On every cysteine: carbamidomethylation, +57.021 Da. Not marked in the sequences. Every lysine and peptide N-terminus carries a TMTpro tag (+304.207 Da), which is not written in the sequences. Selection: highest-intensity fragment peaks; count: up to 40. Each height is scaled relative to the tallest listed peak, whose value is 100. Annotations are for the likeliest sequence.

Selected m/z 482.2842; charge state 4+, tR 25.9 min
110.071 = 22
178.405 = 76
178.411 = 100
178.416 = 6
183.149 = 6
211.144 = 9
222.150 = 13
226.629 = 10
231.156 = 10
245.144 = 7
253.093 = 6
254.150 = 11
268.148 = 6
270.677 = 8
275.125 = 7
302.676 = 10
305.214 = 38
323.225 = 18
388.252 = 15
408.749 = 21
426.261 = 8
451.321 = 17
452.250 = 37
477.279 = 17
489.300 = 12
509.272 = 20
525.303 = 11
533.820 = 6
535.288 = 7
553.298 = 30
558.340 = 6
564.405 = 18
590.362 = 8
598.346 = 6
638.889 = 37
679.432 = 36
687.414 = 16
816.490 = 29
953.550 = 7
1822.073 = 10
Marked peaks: 451.321: y1; 564.405: y2; 679.432: y3; 816.490: y4; 408.749: y4++; 953.550: y5; 477.279: y5++; 533.820: y6++; 590.362: y7++; 638.889: y8++; 426.261: y8+++; 687.414: y9++; 452.250: b1; 553.298: b2; 489.300: b2-CH4SO; 535.288: b2-H2O; 525.303: a2; 183.149: int PL-CO; 211.144: int PL; 253.093: int HD; 275.125: int HH; 558.340: int PPLLH; 598.346: int PLLHH; 110.071: Imm-H; 305.214: tag ion
Likeliest peptide: M[Oxidation]TPPLLHHDLK (confidence 99%)
Calculated mass: 1925.1054 Da; Precursor error: +1.2 ppm; Cleavages seen: 10 of 10; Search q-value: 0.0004; Source protein: Receptor-interacting serine/threonine-protein kinase 2 (RIPK2, O43353); Location: 138-148; Protein's organism: Homo sapiens; Residues whose order the peaks leave open: none

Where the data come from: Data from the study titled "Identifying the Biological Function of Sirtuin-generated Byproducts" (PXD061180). The sample was obtained from Homo sapiens. The sample: strain: HCT116; material: cell lysate; extract: soluble fraction after 48-58 °C heat gradient; multiplexed treatments: water control, O-acetyl-ADP-ribose, ADP-ribose, nicotinamide, NAD, AMP (1 mM each). Proteins were proteolysed with trypsin. The spectra come from Orbitrap Fusion Lumos, and fragmentation was by HCD.